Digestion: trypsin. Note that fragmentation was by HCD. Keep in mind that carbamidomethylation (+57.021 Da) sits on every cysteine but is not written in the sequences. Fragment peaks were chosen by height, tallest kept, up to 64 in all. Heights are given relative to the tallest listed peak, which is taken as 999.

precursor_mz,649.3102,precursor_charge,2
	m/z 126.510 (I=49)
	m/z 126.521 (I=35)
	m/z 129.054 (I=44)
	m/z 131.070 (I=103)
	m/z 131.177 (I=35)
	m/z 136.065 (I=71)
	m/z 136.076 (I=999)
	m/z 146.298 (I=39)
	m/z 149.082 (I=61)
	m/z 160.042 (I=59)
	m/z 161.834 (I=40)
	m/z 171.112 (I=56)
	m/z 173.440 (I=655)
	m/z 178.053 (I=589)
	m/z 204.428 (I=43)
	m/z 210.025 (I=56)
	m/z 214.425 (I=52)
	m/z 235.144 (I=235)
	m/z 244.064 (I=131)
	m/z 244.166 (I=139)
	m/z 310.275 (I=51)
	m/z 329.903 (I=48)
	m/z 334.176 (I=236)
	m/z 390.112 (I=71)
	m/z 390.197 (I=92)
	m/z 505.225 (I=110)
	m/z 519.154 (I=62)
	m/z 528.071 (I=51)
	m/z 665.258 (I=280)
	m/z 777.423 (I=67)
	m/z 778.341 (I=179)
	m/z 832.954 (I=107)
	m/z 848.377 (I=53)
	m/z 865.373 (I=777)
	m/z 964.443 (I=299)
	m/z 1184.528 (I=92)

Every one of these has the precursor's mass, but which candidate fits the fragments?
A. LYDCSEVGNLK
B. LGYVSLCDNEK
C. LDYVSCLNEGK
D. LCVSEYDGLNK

Candidate B. Compare the matched b and y ions: 1 for A, 9 for B, 1 for C and 1 for D.

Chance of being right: 99%
Explained peaks: y(3) (390.197), y(4) (505.225), y(5) (665.258), y(6) (778.341), y(7) (865.373), y(8) (964.443), y(10) (1184.528), b(2) (171.112), b(3) (334.176), internal CDNE (519.154), immonium Y (136.076)